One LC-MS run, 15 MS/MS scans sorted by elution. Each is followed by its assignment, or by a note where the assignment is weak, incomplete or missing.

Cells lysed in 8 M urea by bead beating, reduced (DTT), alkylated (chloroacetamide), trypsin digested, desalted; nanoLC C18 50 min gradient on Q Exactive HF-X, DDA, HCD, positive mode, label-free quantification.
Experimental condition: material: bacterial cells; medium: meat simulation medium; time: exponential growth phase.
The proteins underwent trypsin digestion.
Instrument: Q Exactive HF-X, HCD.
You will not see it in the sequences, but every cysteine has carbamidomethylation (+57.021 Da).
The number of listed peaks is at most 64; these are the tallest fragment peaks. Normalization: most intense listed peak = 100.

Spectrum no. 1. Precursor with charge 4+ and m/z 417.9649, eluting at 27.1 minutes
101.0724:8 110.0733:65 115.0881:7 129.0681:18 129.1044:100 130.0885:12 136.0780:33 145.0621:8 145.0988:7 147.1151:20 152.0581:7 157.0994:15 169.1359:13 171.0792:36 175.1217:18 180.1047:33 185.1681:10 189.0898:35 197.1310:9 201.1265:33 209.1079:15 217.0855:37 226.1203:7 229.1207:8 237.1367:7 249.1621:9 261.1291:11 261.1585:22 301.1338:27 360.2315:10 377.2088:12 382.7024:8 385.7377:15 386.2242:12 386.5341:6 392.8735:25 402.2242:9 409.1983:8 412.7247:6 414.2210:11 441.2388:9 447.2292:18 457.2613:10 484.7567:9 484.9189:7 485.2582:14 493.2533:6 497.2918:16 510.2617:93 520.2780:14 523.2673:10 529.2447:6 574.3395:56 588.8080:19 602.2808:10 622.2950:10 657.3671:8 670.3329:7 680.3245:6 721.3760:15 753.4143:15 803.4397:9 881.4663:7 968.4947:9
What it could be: no confident match

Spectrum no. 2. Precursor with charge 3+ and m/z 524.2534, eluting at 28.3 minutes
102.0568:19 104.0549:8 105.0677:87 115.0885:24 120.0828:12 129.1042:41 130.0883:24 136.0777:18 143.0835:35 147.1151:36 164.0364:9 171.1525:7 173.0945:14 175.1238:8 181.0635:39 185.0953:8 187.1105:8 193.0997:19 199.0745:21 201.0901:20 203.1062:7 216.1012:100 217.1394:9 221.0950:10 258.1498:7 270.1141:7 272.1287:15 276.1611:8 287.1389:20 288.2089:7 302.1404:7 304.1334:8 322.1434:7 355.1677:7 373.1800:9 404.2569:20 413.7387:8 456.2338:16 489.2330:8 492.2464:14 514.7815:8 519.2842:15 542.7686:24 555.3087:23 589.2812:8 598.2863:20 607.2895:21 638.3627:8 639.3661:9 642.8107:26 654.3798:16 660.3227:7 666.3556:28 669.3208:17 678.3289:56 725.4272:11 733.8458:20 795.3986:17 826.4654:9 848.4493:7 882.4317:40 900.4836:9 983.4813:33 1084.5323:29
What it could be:
#1 SQAAETTSEFDKEK, 0.99
Matched peaks: imm E at 102.06 | int(AA-28) at 115.09 | imm F at 120.08 | y1-18 at 129.10 | y1-17 at 130.09 | int(AA) at 143.08 | y1 at 147.12 | int(AE-28) at 173.09 | int(TT-18) at 185.10 | b2-17 at 199.07 | int(AE) at 201.09 | int(TT) at 203.11 | b2 at 216.10 | y2-18 at 258.15 | b3-17 at 270.11 | int(AAE) at 272.13 | y2 at 276.16 | b3 at 287.14 | int(AET) at 302.14 | int(DKE-18) at 355.17 | int(DKE) at 373.18 | y3 at 404.26 | y8^2 at 492.25 | y4 at 519.28 | y9^2 at 542.77 | y10-18^2 at 598.29 | y10^2 at 607.29 | y11^2 at 642.81 | y5 at 666.36 | y12-18^2 at 669.32 | y12^2 at 678.33 | y13-17^2 at 733.85 | y6 at 795.40 | y7 at 882.43 | y8 at 983.48 | y9 at 1084.53

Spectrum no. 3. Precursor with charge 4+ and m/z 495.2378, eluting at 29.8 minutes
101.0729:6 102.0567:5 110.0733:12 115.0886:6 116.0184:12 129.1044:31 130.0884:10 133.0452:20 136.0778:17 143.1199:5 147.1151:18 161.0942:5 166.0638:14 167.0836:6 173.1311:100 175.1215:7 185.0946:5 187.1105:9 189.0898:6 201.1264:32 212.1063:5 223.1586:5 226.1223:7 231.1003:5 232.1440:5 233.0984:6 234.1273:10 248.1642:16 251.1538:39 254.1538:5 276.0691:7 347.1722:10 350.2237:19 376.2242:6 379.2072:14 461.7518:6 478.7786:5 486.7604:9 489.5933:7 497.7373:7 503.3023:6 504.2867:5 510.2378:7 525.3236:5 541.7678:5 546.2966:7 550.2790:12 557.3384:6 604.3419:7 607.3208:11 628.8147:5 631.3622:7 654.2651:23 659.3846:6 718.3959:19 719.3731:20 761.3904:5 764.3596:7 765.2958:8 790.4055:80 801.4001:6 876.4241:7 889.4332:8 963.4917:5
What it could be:
#1 IHVYSKPNCPQCDMTK, 0.90
Matched peaks: imm Q at 101.07 | imm H at 110.07 | y1-18 at 129.10 | y1-17 at 130.09 | imm C(cam) at 133.05 | imm Y at 136.08 | y1 at 147.12 | a2 at 223.16 | y2 at 248.16 | b2 at 251.15 | b3 at 350.22 | y3 at 379.21 | b8-17^2 at 461.75 | b9-17^2 at 541.77 | b9^2 at 550.28 | y5 at 654.27 | y6-17 at 765.30

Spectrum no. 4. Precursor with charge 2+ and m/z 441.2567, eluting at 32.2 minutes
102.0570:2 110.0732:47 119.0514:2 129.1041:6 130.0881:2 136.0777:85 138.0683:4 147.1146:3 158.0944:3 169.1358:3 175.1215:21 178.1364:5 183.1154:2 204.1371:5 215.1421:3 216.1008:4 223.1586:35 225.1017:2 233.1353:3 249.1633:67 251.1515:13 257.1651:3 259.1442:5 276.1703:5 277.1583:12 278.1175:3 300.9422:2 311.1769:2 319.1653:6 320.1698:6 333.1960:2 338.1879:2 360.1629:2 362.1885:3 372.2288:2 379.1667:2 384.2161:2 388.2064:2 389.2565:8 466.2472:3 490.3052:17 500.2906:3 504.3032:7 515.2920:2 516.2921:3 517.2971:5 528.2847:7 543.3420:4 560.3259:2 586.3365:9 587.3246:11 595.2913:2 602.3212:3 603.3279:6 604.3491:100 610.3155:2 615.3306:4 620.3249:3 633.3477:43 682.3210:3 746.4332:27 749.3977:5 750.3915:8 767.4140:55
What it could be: no reliable match

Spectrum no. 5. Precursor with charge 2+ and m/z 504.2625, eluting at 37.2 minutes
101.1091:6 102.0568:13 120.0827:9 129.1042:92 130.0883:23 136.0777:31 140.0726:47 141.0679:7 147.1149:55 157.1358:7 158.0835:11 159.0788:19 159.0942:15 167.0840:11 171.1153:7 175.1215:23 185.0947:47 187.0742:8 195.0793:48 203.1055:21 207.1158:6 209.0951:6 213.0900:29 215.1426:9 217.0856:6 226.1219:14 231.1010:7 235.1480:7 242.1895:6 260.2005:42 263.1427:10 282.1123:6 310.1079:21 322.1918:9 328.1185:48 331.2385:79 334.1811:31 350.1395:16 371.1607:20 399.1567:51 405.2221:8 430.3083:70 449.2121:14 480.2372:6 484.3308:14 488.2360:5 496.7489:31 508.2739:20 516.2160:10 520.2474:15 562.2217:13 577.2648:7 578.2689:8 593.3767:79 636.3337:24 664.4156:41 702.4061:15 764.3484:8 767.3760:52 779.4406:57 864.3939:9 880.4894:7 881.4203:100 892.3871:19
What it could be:
#1 GTNAALMMAK, 0.90
Matched peaks: y1-17 at 130.09 | b2-18 at 141.07 | y1 at 147.11 | b2 at 159.08 | y4 at 480.24

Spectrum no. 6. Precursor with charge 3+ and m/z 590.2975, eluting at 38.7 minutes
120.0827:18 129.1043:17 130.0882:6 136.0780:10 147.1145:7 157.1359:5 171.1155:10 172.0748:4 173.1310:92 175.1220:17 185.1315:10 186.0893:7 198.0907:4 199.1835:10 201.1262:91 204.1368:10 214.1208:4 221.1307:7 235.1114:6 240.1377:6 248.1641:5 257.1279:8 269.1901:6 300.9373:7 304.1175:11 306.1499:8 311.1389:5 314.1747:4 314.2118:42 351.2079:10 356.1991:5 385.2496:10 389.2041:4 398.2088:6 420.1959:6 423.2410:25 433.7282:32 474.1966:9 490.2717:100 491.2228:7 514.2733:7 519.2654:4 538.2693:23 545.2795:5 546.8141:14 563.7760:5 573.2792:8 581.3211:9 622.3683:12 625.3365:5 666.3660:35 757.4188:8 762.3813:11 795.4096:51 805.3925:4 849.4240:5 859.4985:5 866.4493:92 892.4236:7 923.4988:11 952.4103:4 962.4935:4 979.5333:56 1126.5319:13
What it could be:
#1 LGTTGNVFSSYQHETK, 0.90
Matched peaks: imm F at 120.08 | y1-18 at 129.10 | y1-17 at 130.09 | imm Y at 136.08 | y1 at 147.11 | b2 at 171.12 | y2 at 248.16 | y4 at 514.27 | y9^2 at 563.78 | b7-18 at 625.34 | y6 at 805.39 | y7 at 892.42 | y9 at 1126.53
Likely interfering peptide: SLLAEKDFTR (2+), giving y1 at 175.12 | b2 at 201.13 | b3 at 314.21 | b4 at 385.25 | y3 at 423.24 | y4 at 538.27 | y5 at 666.37 | b7 at 757.42 | y6 at 795.41 | y7 at 866.45 | y8 at 979.53

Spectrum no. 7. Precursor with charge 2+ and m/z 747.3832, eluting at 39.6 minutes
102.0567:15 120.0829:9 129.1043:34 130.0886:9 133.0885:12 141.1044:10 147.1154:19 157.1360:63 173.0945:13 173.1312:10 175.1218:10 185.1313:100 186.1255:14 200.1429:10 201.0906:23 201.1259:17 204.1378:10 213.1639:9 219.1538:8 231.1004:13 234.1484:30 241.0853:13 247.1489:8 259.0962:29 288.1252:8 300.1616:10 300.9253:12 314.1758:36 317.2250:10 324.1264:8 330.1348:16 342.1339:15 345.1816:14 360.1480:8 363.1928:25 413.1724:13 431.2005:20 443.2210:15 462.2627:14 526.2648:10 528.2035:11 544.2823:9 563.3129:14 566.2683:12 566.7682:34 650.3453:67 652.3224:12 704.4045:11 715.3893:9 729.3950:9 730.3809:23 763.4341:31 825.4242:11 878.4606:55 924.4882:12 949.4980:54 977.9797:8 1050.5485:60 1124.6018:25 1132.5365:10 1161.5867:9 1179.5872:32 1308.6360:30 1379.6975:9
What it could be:
#1 LAEETADISTVESK selected as M+1, 0.90
Matched peaks: imm E at 102.06 | y1-18 at 129.10 | y1-17 at 130.09 | y1 at 147.12 | a2 at 157.14 | int(TA) at 173.09 | int(IS-28) at 173.13 | b2 at 185.13 | int(AE) at 201.09 | int(IS) at 201.13 | int(ET) at 231.10 | y2 at 234.15 | int(EE-18) at 241.09 | int(EE) at 259.10 | int(TAD) at 288.13 | int(ADI) at 300.16 | b3 at 314.18 | int(AEE) at 330.13 | int(EET-18) at 342.13 | y3-18 at 345.18 | int(EET) at 360.15 | y3 at 363.19 | b4 at 443.22 | y4 at 462.26 | y5 at 563.31 | y6 at 650.35 | y7 at 763.43 | y8 at 878.46 | y9 at 949.50 | y10 at 1050.55 | y11-18 at 1161.59 | y11 at 1179.59 | y12 at 1308.64

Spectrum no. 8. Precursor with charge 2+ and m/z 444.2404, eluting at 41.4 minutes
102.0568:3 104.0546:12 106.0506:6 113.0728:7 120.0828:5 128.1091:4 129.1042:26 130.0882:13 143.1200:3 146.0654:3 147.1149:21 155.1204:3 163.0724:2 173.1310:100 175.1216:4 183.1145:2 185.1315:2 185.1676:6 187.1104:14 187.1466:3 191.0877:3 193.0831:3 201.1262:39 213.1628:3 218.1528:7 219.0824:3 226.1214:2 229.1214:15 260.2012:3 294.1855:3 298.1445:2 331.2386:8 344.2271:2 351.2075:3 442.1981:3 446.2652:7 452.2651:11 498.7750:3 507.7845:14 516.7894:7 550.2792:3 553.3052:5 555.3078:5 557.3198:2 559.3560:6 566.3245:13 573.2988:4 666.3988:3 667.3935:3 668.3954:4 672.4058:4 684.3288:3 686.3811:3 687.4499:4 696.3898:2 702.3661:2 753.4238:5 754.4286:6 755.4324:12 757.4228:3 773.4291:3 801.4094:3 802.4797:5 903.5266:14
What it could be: unknown

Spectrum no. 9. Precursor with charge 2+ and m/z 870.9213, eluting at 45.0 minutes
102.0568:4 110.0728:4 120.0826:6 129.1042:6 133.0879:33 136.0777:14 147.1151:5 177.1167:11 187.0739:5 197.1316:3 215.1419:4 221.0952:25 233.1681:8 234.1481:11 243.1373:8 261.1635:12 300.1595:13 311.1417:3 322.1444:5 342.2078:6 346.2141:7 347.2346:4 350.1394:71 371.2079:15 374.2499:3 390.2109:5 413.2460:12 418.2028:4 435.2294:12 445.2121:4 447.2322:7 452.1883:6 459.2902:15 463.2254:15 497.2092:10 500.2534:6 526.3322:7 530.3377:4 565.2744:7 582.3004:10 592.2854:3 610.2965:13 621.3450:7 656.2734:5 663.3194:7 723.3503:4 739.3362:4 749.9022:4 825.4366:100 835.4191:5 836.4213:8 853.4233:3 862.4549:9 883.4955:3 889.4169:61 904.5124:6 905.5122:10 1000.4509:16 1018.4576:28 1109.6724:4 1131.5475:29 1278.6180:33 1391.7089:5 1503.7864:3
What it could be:
#1 YGEIFIEPEYEHSK, 0.99
Matched peaks: imm E at 102.06 | imm H at 110.07 | imm F at 120.08 | y1-18 at 129.10 | imm Y at 136.08 | y1 at 147.12 | int(GE) at 187.07 | int(EI-28) at 215.14 | b2 at 221.10 | int(IF-28) at 233.17 | y2 at 234.15 | int(EI) at 243.14 | int(IF) at 261.16 | int(GEI) at 300.16 | a3 at 322.14 | b3 at 350.14 | y3 at 371.21 | int(IFI) at 374.25 | int(EIF) at 390.21 | a4 at 435.23 | y7^2 at 445.21 | int(GEIF) at 447.23 | b4 at 463.23 | y4 at 500.25 | a5 at 582.30 | b5-18 at 592.29 | b5 at 610.30 | int(PEYEH) at 656.27 | y5 at 663.32 | y7 at 889.42 | y8-18 at 1000.45 | y8 at 1018.46 | y9 at 1131.55 | y10 at 1278.62 | y11 at 1391.71

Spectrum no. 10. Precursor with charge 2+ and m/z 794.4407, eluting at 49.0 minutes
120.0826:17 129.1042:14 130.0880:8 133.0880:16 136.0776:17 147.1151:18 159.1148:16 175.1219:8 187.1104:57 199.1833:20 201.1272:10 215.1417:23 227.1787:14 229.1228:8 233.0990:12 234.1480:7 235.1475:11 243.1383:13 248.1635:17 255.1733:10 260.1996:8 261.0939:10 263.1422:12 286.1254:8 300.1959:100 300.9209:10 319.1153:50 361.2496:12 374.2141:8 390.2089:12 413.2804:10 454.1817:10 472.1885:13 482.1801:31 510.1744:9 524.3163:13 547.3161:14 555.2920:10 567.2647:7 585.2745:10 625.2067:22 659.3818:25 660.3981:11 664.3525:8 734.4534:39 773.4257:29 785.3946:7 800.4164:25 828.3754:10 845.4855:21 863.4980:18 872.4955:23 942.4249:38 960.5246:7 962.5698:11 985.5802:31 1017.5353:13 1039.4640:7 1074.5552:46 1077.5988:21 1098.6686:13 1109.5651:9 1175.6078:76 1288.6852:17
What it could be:
#1 EMAGTILVNPNTISK, 0.90
Matched peaks: y1-18 at 129.10 | y1-17 at 130.09 | y1 at 147.12 | a2 at 233.10 | y2 at 234.15 | b2 at 261.09 | b5-18 at 472.19 | b6-18 at 585.27 | y6 at 659.38 | y7 at 773.43 | y8 at 872.50 | y9 at 985.58 | y10 at 1098.67

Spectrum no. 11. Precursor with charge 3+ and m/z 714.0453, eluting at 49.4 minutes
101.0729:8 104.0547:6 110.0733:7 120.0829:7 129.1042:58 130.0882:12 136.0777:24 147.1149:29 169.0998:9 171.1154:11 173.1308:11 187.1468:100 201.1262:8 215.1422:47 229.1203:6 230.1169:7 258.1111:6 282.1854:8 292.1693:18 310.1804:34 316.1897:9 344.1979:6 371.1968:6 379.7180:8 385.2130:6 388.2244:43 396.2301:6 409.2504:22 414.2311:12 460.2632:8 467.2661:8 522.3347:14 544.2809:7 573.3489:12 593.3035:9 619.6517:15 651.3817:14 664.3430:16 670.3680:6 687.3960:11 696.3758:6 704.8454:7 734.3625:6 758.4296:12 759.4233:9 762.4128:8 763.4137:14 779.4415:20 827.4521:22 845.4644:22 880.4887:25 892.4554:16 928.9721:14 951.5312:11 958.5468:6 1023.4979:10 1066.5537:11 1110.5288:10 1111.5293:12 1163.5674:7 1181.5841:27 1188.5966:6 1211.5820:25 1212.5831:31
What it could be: no reliable match

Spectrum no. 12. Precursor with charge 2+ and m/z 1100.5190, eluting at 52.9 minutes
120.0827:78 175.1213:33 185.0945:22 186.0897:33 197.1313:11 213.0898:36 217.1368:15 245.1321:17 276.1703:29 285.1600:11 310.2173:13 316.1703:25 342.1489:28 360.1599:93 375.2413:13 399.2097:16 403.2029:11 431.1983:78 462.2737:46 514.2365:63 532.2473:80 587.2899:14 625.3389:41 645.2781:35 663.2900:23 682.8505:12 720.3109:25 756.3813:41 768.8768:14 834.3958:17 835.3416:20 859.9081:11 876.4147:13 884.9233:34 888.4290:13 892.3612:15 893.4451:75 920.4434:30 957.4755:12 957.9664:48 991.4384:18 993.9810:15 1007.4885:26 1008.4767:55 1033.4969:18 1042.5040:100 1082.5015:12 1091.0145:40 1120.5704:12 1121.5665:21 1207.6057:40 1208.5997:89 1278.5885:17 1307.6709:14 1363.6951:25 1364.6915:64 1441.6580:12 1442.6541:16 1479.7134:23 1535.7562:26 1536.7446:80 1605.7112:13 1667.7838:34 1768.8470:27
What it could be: unassigned

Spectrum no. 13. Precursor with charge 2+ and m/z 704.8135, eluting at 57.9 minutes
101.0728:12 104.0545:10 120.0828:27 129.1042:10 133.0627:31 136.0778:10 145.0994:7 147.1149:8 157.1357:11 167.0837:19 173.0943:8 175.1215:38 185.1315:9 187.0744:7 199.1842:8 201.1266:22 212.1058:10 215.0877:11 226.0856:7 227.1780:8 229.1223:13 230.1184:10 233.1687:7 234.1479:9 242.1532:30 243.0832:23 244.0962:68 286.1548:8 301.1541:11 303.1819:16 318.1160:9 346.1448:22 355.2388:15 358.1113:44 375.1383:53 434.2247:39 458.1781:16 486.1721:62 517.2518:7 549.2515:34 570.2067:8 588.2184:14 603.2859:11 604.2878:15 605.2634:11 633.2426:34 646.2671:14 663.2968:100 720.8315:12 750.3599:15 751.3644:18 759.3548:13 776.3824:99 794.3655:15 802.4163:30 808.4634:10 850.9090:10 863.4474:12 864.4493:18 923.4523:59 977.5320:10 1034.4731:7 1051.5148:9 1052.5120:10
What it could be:
#1 (pyro)-QMDQFLNDMQR, 0.99
Matched peaks: imm Q at 101.07 | imm M at 104.05 | imm F at 120.08 | y1 at 175.12 | a2 at 215.09 | b2 at 243.08 | int(DQ) at 244.10 | y2-17 at 286.15 | y2 at 303.18 | b3 at 358.11 | int(MDQ) at 375.14 | y3 at 434.22 | a4 at 458.18 | b4 at 486.17 | y8-18^2 at 517.25 | y4 at 549.25 | b5 at 633.24 | y5-17 at 646.27 | y5 at 663.30 | y6-17 at 759.35 | y6 at 776.38 | y7 at 923.45 | y8 at 1051.51 | y8 iso1 at 1052.51

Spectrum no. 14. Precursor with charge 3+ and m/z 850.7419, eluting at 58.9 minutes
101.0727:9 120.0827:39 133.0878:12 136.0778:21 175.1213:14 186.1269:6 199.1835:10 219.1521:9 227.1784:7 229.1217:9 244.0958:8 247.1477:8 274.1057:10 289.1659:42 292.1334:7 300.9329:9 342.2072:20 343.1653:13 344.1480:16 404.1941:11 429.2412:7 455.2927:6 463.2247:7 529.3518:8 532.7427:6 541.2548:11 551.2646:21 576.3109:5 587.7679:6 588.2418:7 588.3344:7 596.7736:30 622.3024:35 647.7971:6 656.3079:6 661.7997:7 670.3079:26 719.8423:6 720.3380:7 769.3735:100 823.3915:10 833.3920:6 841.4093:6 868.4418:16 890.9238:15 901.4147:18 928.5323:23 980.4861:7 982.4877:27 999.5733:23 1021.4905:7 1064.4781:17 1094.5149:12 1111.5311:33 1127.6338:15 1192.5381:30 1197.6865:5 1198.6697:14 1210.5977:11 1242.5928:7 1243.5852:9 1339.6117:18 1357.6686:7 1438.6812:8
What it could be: no confident match

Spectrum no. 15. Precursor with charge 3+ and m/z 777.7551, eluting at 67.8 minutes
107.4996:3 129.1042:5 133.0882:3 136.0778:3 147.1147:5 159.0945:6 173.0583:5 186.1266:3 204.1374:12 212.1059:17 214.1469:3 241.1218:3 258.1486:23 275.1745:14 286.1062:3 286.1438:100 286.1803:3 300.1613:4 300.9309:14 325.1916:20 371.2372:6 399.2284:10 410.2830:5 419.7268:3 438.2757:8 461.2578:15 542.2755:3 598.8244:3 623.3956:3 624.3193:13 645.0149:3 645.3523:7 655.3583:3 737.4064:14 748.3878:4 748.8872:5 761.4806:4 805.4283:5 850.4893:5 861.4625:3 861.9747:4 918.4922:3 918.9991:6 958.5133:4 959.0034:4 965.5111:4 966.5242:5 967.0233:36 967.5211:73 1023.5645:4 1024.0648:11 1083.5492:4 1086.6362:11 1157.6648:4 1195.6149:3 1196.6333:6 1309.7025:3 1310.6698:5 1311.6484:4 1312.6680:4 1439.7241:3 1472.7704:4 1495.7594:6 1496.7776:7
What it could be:
#1 DGLLPNLLGKDTEDILYWAGK, 0.99
Matched peaks: y1-18 at 129.10 | imm Y at 136.08 | y1 at 147.11 | imm W at 159.09 | b2 at 173.06 | y2-18 at 186.13 | y2 at 204.14 | int(PN) at 212.11 | a3 at 258.15 | y3 at 275.17 | b3 at 286.14 | int(LPN) at 325.19 | b4 at 399.23 | int(LLPN) at 438.28 | y4 at 461.26 | int(PNLLGK) at 623.40 | y5 at 624.32 | y6 at 737.41 | y13^2 at 748.39 | y13^2 iso1 at 748.89 | y7 at 850.49 | y15^2 at 861.46 | y16^2 at 918.49 | y16^2 iso1 at 919.00 | y17-17^2 at 958.51 | y8 at 965.51 | y17^2 at 967.02 | y17^2 iso1 at 967.52 | y18^2 at 1023.56 | y10 at 1195.61 | y13 at 1495.76